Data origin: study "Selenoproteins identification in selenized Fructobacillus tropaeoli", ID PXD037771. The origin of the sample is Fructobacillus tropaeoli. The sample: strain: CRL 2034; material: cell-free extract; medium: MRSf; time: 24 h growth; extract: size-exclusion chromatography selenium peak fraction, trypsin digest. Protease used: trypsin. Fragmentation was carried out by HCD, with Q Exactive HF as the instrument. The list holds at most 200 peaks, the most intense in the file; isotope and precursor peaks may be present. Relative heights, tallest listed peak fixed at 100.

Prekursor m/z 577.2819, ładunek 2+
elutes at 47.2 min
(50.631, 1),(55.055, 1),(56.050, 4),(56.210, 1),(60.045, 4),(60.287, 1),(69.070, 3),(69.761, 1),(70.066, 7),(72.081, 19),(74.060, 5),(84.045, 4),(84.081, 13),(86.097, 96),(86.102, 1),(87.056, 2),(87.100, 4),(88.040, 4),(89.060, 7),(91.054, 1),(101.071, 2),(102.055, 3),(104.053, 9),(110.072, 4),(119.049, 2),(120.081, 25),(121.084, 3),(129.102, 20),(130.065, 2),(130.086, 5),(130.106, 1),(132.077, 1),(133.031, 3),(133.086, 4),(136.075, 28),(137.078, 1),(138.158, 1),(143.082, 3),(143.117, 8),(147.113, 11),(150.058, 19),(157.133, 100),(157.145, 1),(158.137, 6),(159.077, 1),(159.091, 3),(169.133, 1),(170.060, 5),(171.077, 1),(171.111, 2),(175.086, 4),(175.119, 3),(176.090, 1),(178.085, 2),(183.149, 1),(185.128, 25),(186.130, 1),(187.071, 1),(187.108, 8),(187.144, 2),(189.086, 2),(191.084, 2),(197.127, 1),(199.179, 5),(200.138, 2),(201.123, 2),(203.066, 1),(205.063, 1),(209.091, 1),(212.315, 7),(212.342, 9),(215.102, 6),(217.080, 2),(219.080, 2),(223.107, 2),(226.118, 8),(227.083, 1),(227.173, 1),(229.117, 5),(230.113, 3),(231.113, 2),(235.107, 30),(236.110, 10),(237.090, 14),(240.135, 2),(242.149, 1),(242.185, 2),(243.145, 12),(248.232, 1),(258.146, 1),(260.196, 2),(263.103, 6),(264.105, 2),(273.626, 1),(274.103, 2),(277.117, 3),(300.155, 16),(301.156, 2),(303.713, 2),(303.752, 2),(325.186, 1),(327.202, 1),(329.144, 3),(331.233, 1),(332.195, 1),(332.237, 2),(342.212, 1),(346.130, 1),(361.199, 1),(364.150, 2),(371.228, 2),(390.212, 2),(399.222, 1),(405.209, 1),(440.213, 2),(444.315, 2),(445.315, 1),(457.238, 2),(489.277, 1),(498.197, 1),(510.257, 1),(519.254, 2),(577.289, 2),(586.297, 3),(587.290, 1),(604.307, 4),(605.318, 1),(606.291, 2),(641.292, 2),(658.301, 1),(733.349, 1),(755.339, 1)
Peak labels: 150.058 y1 +M, 237.090 y2 +S, 641.292 y5 +KFE, 755.339 y6 +N, 185.128 b2 +AI, 300.155 b3 +D, 399.222 b4 +V, 219.080 y2-H2O, 157.133 a2, 371.228 a4, 187.108 internal DV-CO, 189.086 internal ES-CO, 201.123 internal ID-CO, 215.102 internal DV, 217.080 internal ES, 229.117 internal ID, 243.145 internal NK, 277.117 internal FE, 329.144 internal DVN, 342.212 internal VNK, 364.150 internal FES, 390.212 internal NKF, 405.209 internal KFE, 457.238 internal DVNK, 519.254 internal NKFE, 60.045 imm(S), 72.081 imm(V), 84.045 imm(E-H2O), 84.081 imm(K-NH3), 86.097 imm(L/I), 87.056 imm(N), 88.040 imm(D), 102.055 imm(E), 104.053 imm(M), 120.081 imm(F), 87.100 imm(L/I) iso1, 121.084 imm(F) iso1, 158.137 a2 iso1, 186.130 b2 iso1, 301.156 b3 iso1
Best candidate: AIDVNKFESM
Assignment confidence: uncertain
Measured neutral mass: 1152.549 Da